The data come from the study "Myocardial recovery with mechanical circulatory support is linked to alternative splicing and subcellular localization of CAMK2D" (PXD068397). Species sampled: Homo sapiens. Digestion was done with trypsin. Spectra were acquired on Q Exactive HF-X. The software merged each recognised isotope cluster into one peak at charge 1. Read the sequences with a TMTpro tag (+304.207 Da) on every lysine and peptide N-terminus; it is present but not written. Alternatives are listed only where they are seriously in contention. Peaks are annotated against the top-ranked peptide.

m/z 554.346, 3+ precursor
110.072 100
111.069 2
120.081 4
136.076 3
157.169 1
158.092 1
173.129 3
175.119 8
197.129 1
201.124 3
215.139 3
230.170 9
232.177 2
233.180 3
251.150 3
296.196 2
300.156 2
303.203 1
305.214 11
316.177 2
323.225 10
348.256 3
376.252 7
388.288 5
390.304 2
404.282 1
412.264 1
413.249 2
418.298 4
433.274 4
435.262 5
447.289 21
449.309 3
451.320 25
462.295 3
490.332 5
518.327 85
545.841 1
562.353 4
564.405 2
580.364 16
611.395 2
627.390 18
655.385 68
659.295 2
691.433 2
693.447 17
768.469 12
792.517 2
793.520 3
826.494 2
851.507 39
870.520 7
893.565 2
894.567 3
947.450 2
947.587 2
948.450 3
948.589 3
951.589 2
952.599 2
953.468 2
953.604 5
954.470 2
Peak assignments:
451.320 → y1 +K
580.364 → y2 +E
693.447 → y3 +I
792.517 → y4 +V
893.565 → y5 +T
376.252 → b1 +A
447.289 → b2 +A
518.327 → b3 +A
655.385 → b4 +H
768.469 → b5 +L
435.262 → b6++ +T
562.353 → y2-H2O
851.507 → b6-H2O
348.256 → a1
490.332 → a3
627.390 → a4
173.129 → TV-CO internal
197.129 → LT-H2O internal
201.124 → TV internal
215.139 → LT internal
251.150 → HL internal
110.072 → Imm-H
305.214 → whole tag
Suggested sequence: AAAHLTVIEK, probability 0.99
Bond coverage: 9 of 9
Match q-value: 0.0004
From protein: Titin (TTN, Q8WZ42)
Taxon: Homo sapiens
Observed mass: 1660.016 Da
Order taken from the database: none